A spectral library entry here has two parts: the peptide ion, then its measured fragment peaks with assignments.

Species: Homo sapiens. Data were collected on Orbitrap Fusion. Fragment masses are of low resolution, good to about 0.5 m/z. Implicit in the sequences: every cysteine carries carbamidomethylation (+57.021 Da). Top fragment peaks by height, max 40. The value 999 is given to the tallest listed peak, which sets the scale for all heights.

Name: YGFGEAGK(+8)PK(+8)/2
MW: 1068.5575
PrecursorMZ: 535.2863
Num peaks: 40
110.05 227
120.13 739 immonium F
129.11 288
130.09 144
136.11 999
137.11 539
147.06 153
155.10 97 y1
177.05 111
187.09 91
193.07 108 a2
194.10 187
205.09 115
221.04 275 b2
234.17 94 y2-H2O
252.14 369 y2
258.07 89
265.16 114
278.07 92
425.39 193 y8^2
432.80 88
445.28 135 y4
467.28 168
475.87 191
481.23 139
482.22 129
489.89 225
516.33 241 y5
532.38 126
546.44 134
645.41 111 y6
688.46 82
702.40 396 y7
703.40 122 y7 isotope
738.04 112
796.40 108
849.46 119 y8
850.44 84 y8 isotope
906.47 283 y9
907.44 133 y9 isotope
Match probability: 0.99

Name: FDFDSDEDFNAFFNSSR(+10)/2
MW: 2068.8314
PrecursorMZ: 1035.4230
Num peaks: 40
185.10 340 y1
190.09 180
217.10 306
219.09 168
235.07 680 a2
247.04 272
263.10 999 b2
264.06 173
272.14 286 y2
318.12 311
319.11 205
332.18 166
359.16 319 y3
378.11 198
447.14 301
473.19 617 y4
525.22 170 b4
620.29 882 y5
621.32 290 y5 isotope
674.40 251
767.36 880 y6
768.39 282 y6 isotope
838.37 730 y7
839.40 252 y7 isotope
952.44 765 y8
953.41 388 y8 isotope
1099.47 857 y9
1100.49 537 y9 isotope
1214.47 707 y10
1215.49 543 y10 isotope
1343.55 543 y11
1344.56 433 y11 isotope
1458.54 328 y12
1459.50 323 y12 isotope
1545.54 415 y13
1546.56 472 y13 isotope
1547.57 184
1553.72 172
1660.53 233 y14
1661.61 215 y14 isotope
Match probability: 0.99

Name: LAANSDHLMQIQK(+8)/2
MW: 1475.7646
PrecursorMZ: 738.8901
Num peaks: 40
137.10 889 y1-H2O
155.11 459 y1
157.13 563 a2
185.11 999 b2
186.10 234
242.15 222
248.15 236
256.17 197 b3
265.15 500 y2-H2O
266.15 685 y2-NH3
283.20 370 y2
396.30 261 y3
453.27 199 y7^2
524.36 220 y4
611.52 219 y10^2
638.36 322
647.04 491 y11^2
655.41 345 y5
681.40 222
682.32 250 y12^2
683.00 209
709.35 415 b7
712.39 235
730.53 239
768.46 301 y6
769.37 237
822.42 420 b8
823.42 223 b8 isotope
826.39 195
897.41 240
905.51 353 y7
953.50 487 b9
954.44 261 b9 isotope
1081.48 809 b10
1082.49 524 b10 isotope
1107.56 281 y9
1194.56 265 b11
1195.55 202 b11 isotope
1221.60 193 y10
1292.67 216 y11
Match probability: 0.99

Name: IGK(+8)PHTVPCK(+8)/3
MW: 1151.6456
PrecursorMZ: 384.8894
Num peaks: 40
110.12 276 immonium H
115.06 93
129.08 59
136.09 85
137.10 999 y1-H2O
155.02 160 y1
166.03 116
177.06 59
194.06 102
207.08 139
230.05 88
235.12 585
236.08 76
239.04 62
258.00 203
276.10 65
315.13 170 y2
318.14 117
321.16 65
336.08 88
348.20 61
366.30 238 y6-H2O^2
367.28 58
375.12 195 y6^2
375.78 118
389.20 67
412.17 679 y3
413.15 98 y3 isotope
414.61 201
415.31 79
417.22 166
423.88 250 y7^2
435.19 89
511.38 145 y4 or y9-H2O^2
512.38 58
594.20 58 y5-H2O
612.28 113 y5
749.43 94 y6
846.38 89 y7
847.40 59 y7 isotope
Match probability: 0.99

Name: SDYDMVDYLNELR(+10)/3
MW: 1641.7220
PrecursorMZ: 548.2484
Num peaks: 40
136.19 242 immonium Y
137.07 242
156.95 154
175.03 142 a2
185.11 350 y1
187.14 657
203.06 204 b2
207.12 212
215.13 237
233.14 655
234.15 175
250.99 303
261.15 142
262.12 148
279.05 218
280.17 141
298.19 453 y2
346.24 134
427.18 134 y3
442.19 163
481.23 279 b4
524.19 148 y4-NH3
541.30 999 y4
542.30 156 y4 isotope
555.22 138
584.57 246
612.16 154 b5
654.35 383 y5
655.34 145 y5 isotope
692.32 139
726.34 166
793.36 172
810.46 274
817.39 214 y6
818.33 118 y6 isotope
932.40 271 y7
933.42 154 y7 isotope
1020.44 129
1167.56 140
1168.52 181
Match probability: 0.99

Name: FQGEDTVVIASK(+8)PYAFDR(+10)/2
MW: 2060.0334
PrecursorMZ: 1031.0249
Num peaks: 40
165.13 236
185.13 309 y1
226.14 151
259.09 110 b2-NH3
276.12 300 b2
298.16 102
316.10 95 b3-NH3
333.17 119 b3
403.18 95
484.20 119
496.19 108
577.23 97 b5
595.25 96
732.39 202
759.34 121 b7-H2O
760.34 132 y6-H2O or b7-NH3
777.32 112 b7
778.34 816 y6
779.34 299 y6 isotope
914.48 179 y7
1001.49 529 y8
1002.52 271 y8 isotope
1072.49 963 y9
1073.49 578 y9 isotope
1074.49 111
1185.62 968 y10
1186.60 654 y10 isotope
1187.57 191
1284.68 999 y11
1285.66 749 y11 isotope
1286.66 214
1383.68 260 y12
1384.71 205 y12 isotope
1484.75 173 y13
1485.74 154 y13 isotope
1599.75 122 y14
1600.78 130 y14 isotope
1785.82 188 y16
1786.75 165 y16 isotope
1787.77 104
Match probability: 0.99